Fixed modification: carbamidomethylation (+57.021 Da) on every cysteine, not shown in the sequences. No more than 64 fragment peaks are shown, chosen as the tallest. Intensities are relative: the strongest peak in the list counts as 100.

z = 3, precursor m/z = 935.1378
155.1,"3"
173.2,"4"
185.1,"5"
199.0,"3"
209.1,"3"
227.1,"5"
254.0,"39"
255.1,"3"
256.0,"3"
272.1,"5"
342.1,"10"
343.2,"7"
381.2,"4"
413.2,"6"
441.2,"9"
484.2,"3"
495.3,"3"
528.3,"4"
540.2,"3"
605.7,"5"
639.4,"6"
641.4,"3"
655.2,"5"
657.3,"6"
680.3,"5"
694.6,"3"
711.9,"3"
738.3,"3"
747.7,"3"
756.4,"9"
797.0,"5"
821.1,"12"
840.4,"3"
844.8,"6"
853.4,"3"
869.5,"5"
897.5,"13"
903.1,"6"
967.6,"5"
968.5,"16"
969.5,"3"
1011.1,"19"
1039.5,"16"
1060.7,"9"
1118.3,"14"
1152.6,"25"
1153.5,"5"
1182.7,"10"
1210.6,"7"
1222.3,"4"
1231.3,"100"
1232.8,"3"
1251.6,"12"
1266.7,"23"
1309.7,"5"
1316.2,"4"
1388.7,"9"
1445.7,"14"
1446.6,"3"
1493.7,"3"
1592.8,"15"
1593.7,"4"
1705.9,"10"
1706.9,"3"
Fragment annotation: {"185.1": "y1 +R[+10.0083]", "381.2": "y3 +PV", "495.3": "y4 +N", "680.3": "y6 +GQ", "840.4": "y7 +C", "897.5": "y8 +G", "968.5": "y9 +A", "1039.5": "y10 +A", "1152.6": "y11 +L", "1251.6": "y12 +V", "1388.7": "y13 +H", "1445.7": "y14 +G", "1592.8": "y15 +F", "797.0": "y15^2", "1705.9": "y16 +I", "903.1": "y17^2 +V", "967.6": "y18^2 +E", "1011.1": "y19^2 +S", "1060.7": "y20^2 +V", "1118.3": "y21^2 +D", "1182.7": "y22^2 +E", "1231.3": "y23^2 +P", "821.1": "y23^3", "1266.7": "y24^2 +A", "1316.2": "y25^2 +V", "173.2": "b2 +AT", "272.1": "b3 +V", "1222.3": "y23-H2O^2", "155.1": "b2-H2O", "254.0": "b3-H2O", "969.5": "y9 iso1", "1153.5": "y11 iso1", "1446.6": "y14 iso1", "1593.7": "y15 iso1", "1706.9": "y16 iso1"}
Putative IDs:
1. ATVAPEDVSEVIFGHVLAAGCGQNPVR[+10.0083] - 99%
Molecular formula: C115[13C]6H193N31[15N]4O39S | Calculated mass: 2802.3998 Da | Bonds covered: 23 of 26 | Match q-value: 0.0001 | Observed mass: 2802.392 Da | Residues whose order the peaks leave open: A1-T2, G22-Q23, P25-V26

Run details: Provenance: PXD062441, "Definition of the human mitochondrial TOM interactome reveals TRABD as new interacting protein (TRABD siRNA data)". The sample was obtained from Homo sapiens. The study maps the human mitochondrial TOM complex interactome and identifies TRABD as a new interactor. In this dataset, HEK293 cells were treated with TRABD siRNA or non-targeting siRNA, SILAC labelled, and lysates were mixed to measure the effect of TRABD knockdown on the cellular proteome, in four biological replicates with a label switch. Sample conditions: strain: HEK293 Flp-In T-REx; material: whole cell lysate; medium: SILAC DMEM high glucose with 10% dialyzed FBS; time: 72 h after siRNA transfection; silac mix: TRABD siRNA versus non-targeting siRNA. The protein sample was treated with trypsin for digestion. Spectra were recorded on Orbitrap Ascend using HCD fragmentation. Fragment masses are of low resolution, good to about 0.5 m/z.